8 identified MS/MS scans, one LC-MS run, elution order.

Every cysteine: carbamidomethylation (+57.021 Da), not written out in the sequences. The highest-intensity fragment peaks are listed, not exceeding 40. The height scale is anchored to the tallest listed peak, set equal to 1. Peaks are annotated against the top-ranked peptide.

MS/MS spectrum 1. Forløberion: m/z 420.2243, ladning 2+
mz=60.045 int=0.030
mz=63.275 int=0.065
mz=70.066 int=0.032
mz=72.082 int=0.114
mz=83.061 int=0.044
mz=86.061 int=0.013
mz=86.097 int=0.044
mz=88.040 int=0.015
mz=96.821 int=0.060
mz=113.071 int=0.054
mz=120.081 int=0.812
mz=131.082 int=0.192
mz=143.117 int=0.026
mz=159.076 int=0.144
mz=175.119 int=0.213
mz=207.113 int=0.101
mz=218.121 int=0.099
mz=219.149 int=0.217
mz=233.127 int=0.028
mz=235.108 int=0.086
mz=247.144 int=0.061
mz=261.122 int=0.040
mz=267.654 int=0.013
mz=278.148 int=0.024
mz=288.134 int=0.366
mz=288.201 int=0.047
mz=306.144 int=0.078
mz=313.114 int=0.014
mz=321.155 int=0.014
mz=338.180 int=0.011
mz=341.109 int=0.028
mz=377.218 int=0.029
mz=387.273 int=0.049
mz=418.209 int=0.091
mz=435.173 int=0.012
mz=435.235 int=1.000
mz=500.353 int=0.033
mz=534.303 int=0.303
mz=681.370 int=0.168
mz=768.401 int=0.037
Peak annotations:
| m/z | ion |
|---|---|
| 175.119 | y(1) |
| 338.180 | y(2) |
| 435.235 | y(3) |
| 534.303 | y(4) |
| 267.654 | y(4)++ |
| 681.370 | y(5) |
| 768.401 | y(6) |
| 159.076 | b(2) |
| 306.144 | b(3) |
| 321.155 | y(2)-NH3 |
| 418.209 | y(3)-NH3 |
| 288.134 | b(3)-H2O |
| 131.082 | a(2) |
| 278.148 | a(3) |
| 207.113 | internal SF-CO |
| 219.149 | internal FV-CO |
| 233.127 | internal PY-CO |
| 235.108 | internal SF |
| 247.144 | internal FV |
| 261.122 | internal PY |
| 60.045 | imm S |
| 70.066 | imm P |
| 72.082 | imm V |
| 120.081 | imm F |
What it could be:
* ASFVPYR (99%)

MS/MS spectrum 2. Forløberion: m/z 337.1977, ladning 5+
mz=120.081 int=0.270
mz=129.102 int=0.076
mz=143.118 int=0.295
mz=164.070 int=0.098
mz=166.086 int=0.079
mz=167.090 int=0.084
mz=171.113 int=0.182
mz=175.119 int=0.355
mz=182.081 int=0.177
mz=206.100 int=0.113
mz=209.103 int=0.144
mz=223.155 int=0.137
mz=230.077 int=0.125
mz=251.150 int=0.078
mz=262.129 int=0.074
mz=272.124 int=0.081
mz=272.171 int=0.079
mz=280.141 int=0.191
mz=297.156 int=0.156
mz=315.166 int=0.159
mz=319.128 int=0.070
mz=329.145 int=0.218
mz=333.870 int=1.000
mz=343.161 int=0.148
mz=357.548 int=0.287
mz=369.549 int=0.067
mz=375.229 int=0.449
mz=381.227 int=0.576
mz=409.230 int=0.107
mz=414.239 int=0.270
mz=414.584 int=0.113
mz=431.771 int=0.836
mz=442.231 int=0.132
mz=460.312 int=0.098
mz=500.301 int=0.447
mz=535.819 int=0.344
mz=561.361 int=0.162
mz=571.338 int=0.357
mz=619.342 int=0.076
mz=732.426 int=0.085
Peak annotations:
| m/z | ion |
|---|---|
| 175.119 | y(1) |
| 409.230 | y(3) |
| 375.229 | y(6)++ |
| 431.771 | y(7)++ |
| 500.301 | y(8)++ |
| 333.870 | y(8)+++ |
| 535.819 | y(9)++ |
| 357.548 | y(9)+++ |
| 571.338 | y(10)++ |
| 381.227 | y(10)+++ |
| 272.124 | b(3) |
| 329.145 | b(4) |
| 442.231 | b(5) |
| 619.342 | y(5)-NH3 |
| 732.426 | y(6)-NH3 |
| 129.102 | a(2) |
| 143.118 | internal GL-CO |
| 171.113 | internal GL |
| 209.103 | internal AH |
| 223.155 | internal HI-CO |
| 230.077 | internal GDG |
| 251.150 | internal HI |
| 280.141 | internal AAH |
| 343.161 | internal GDGL |
What it could be:
* VGDGLVAAHIIARPHR (99%)

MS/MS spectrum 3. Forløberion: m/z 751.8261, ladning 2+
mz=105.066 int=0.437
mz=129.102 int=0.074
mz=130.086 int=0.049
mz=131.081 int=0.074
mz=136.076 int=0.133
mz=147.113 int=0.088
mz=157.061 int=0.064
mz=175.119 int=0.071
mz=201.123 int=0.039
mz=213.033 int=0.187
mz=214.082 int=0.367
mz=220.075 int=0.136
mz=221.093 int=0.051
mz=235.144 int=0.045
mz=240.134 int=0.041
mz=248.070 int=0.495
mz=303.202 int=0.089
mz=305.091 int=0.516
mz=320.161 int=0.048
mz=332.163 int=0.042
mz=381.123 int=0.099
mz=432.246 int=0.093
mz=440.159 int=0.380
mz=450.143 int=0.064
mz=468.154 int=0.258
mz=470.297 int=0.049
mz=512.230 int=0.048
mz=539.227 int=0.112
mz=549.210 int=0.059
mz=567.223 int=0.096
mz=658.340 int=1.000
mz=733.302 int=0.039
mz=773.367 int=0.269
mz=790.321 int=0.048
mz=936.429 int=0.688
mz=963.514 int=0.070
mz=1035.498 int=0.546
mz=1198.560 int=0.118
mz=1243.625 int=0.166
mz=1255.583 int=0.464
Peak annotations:
| m/z | ion |
|---|---|
| 147.113 | y(1) |
| 303.202 | y(3) |
| 432.246 | y(4) |
| 658.340 | y(6) |
| 773.367 | y(7) |
| 936.429 | y(8) |
| 1035.498 | y(9) |
| 1198.560 | y(10) |
| 1255.583 | y(11) |
| 248.070 | b(2) |
| 305.091 | b(3) |
| 468.154 | b(4) |
| 567.223 | b(5) |
| 129.102 | y(1)-H2O |
| 130.086 | y(1)-NH3 |
| 450.143 | b(4)-H2O |
| 549.210 | b(5)-H2O |
| 220.075 | a(2) |
| 440.159 | a(4) |
| 539.227 | a(5) |
| 221.093 | internal GY |
| 320.161 | internal GYV |
| 381.123 | internal CGY |
| 512.230 | internal PEEGV |
| 136.076 | imm Y |
What it could be:
* SCGYVYDPEEGVK (99%)

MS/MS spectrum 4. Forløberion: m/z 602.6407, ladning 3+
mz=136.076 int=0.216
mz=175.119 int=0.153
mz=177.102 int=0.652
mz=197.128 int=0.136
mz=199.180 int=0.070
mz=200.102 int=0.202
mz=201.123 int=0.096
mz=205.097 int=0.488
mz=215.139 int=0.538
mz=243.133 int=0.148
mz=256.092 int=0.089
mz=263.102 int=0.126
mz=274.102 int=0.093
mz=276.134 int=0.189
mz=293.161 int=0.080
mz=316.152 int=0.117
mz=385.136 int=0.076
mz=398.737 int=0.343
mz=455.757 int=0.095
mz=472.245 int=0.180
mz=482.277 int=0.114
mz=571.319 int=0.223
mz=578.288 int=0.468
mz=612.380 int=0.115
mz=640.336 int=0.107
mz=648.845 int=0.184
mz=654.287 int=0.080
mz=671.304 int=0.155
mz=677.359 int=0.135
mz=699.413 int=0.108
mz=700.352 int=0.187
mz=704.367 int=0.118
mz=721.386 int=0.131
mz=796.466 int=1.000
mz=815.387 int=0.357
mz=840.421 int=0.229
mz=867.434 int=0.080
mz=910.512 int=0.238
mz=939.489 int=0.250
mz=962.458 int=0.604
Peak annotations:
| m/z | ion |
|---|---|
| 175.119 | y(1) |
| 578.288 | y(6) |
| 677.359 | y(7) |
| 840.421 | y(8) |
| 939.489 | y(9) |
| 671.304 | b(8) |
| 867.434 | b(10) |
| 654.287 | b(8)-NH3 |
| 136.076 | imm Y |
What it could be:
* SGAQGVGNPVVYVGSTTGR (90%)
Likely interfering peptide: EIFDEVRPEA (2+), giving b(2) 243.133, y(3) 316.152, y(5) 571.319, y(7) 815.387, y(8) 962.458

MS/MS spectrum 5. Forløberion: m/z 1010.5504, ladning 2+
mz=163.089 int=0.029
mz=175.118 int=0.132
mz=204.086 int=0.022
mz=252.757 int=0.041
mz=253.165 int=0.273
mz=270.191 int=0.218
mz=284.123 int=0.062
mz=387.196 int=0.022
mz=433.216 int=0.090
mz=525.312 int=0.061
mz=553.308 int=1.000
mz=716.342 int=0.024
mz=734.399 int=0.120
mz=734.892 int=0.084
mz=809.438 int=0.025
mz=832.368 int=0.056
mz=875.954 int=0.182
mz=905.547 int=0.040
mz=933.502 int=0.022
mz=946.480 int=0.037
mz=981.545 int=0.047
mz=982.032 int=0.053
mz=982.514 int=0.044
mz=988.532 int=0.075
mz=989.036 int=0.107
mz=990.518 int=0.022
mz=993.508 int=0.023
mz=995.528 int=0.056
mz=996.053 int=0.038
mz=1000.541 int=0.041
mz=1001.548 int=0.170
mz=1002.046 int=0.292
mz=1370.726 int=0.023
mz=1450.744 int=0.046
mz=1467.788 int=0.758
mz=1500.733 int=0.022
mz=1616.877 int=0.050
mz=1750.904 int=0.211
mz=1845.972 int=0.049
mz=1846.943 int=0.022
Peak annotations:
| m/z | ion |
|---|---|
| 175.118 | y(1) |
| 1000.541 | y(9) |
| 1370.726 | y(13) |
| 1467.788 | y(14) |
| 734.399 | y(14)++ |
| 1750.904 | y(17) |
| 875.954 | y(17)++ |
| 270.191 | b(2) |
| 553.308 | b(5) |
| 933.502 | b(9) |
| 1616.877 | b(16) |
| 1845.972 | b(18) |
| 387.196 | y(3)-NH3 |
| 1450.744 | y(14)-NH3 |
| 253.165 | b(2)-NH3 |
| 525.312 | a(5) |
| 1001.548 | parent-H2O++ |
| 284.123 | internal PGE |
| 1002.046 | parent-H2O++ isotope |
What it could be:
* LRPGEPPSVSGGQQLLQTR (90%)

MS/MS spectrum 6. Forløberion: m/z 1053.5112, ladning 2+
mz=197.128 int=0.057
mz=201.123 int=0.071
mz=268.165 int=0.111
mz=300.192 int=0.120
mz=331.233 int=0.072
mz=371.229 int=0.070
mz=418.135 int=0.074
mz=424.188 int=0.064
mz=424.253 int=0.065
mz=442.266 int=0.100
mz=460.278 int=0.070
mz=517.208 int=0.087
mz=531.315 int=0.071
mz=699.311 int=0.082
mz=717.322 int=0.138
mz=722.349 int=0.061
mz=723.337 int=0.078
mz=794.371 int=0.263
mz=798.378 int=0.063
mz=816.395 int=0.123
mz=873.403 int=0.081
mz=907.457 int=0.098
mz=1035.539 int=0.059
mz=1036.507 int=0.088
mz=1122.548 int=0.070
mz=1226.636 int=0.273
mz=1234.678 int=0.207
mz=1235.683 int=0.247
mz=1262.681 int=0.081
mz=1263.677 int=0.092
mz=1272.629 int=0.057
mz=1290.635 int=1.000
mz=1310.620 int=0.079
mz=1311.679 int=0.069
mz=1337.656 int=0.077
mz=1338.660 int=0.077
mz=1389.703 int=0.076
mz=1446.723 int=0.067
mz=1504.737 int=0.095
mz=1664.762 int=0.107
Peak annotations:
| m/z | ion |
|---|---|
| 722.349 | y(6) |
| 1122.548 | y(10) |
| 1290.635 | y(12) |
| 1389.703 | y(13) |
| 1504.737 | y(14) |
| 1664.762 | y(15) |
| 201.123 | b(2) |
| 300.192 | b(3) |
| 371.229 | b(4) |
| 442.266 | b(5) |
| 717.322 | b(7) |
| 816.395 | b(8) |
| 1226.636 | y(12)-CH4SO |
| 1272.629 | y(12)-H2O |
| 424.253 | b(5)-H2O |
| 699.311 | b(7)-H2O |
| 798.378 | b(8)-H2O |
| 197.128 | internal VP |
| 268.165 | internal VPA |
What it could be:
* SLVAACDVPAGTEITEAM[Oxidation]VR (90%)

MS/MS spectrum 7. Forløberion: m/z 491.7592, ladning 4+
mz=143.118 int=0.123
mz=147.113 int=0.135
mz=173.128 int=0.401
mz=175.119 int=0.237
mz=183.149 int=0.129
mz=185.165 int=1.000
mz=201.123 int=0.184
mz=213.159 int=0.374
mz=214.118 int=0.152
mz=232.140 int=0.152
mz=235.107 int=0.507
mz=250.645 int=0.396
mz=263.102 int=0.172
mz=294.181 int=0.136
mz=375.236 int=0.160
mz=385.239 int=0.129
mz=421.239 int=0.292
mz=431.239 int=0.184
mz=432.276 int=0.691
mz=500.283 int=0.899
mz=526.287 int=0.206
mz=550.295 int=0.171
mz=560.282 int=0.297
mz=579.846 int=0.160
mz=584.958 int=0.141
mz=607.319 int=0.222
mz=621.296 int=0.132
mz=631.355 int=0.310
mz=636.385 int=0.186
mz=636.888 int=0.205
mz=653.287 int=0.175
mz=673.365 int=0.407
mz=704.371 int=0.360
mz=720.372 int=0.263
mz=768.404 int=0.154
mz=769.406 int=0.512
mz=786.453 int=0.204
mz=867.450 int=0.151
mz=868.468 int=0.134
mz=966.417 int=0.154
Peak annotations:
| m/z | ion |
|---|---|
| 147.113 | y(1) |
| 294.181 | y(2) |
| 431.239 | y(3) |
| 560.282 | y(4) |
| 673.365 | y(5) |
| 786.453 | y(6) |
| 550.295 | y(9)++ |
| 213.159 | b(2) |
| 631.355 | b(6)-H2O |
| 185.165 | a(2) |
What it could be:
* VLVEAHSEPSELLEHFK (99%)

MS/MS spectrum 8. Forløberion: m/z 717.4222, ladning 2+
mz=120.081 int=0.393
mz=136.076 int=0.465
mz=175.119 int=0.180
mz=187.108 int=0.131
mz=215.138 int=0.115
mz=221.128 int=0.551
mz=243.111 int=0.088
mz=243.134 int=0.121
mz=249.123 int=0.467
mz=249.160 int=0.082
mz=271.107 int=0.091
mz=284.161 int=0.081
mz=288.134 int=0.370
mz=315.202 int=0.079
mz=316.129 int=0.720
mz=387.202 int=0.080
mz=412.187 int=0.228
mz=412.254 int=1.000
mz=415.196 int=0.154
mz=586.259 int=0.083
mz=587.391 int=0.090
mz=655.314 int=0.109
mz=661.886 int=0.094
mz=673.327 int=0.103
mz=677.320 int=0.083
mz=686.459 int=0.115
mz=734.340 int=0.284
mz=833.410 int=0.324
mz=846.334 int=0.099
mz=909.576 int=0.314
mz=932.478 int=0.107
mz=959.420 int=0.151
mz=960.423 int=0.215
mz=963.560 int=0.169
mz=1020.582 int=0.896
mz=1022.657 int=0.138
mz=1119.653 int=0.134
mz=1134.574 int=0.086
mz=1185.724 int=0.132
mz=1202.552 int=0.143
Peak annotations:
| m/z | ion |
|---|---|
| 315.202 | y(3) |
| 412.254 | y(4) |
| 909.576 | y(9) |
| 1022.657 | y(10) |
| 1185.724 | y(11) |
| 249.123 | b(2) |
| 412.187 | b(3) |
| 1119.653 | b(10) |
| 221.128 | a(2) |
| 215.138 | internal TL |
| 120.081 | imm F |
| 136.076 | imm Y |
What it could be:
* TFYLGTLLLPPAK (90%)

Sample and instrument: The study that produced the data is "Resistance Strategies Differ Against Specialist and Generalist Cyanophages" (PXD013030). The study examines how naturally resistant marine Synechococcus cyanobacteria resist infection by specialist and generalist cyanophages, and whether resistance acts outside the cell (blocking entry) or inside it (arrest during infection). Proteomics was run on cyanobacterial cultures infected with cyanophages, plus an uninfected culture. Experimental condition: organism: Synechococcus; treatment: cyanophage infection. Digestion of the proteins employed trypsin. Instrument = Q Exactive; fragmentation = HCD.